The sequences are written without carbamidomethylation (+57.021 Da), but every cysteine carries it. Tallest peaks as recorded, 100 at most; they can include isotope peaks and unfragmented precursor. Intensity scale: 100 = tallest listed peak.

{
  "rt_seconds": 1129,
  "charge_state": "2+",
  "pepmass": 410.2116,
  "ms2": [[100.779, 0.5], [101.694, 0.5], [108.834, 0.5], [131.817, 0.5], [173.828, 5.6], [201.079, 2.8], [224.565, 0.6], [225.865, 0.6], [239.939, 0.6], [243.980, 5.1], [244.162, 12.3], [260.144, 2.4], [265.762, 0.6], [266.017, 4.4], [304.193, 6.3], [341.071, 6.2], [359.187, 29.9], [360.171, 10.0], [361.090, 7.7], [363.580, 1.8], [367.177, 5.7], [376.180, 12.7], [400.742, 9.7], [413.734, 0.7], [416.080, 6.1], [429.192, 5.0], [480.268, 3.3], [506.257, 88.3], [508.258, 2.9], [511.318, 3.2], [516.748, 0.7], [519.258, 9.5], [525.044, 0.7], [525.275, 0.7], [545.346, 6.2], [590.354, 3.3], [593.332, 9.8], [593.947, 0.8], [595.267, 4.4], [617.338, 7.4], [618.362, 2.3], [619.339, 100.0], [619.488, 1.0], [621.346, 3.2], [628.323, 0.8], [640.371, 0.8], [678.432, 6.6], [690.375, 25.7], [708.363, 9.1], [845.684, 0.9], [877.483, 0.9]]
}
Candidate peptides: {"EALFDPK": "secure"}
Mods: none
Calculated mass: 818.4174 Da
Matched intensity: 62%
Backbone bonds with an ion: 5 of 6
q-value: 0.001
Protein's organism: Periconia digitata
Observed mass: 818.409 Da
Stretches of unproven order: P6-K7
Annotated peaks: y2 = 244.162 | y3 = 359.187 | y4 = 506.257 | y5 = 619.339 | y6 = 690.375 | LFD internal = 376.180

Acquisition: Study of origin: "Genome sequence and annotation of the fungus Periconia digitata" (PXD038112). Sample from Periconia digitata. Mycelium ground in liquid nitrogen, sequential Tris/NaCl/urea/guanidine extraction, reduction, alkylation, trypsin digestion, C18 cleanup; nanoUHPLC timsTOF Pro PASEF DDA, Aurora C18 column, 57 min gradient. Proteins were subjected to digestion with trypsin. MS used: timsTOF Pro.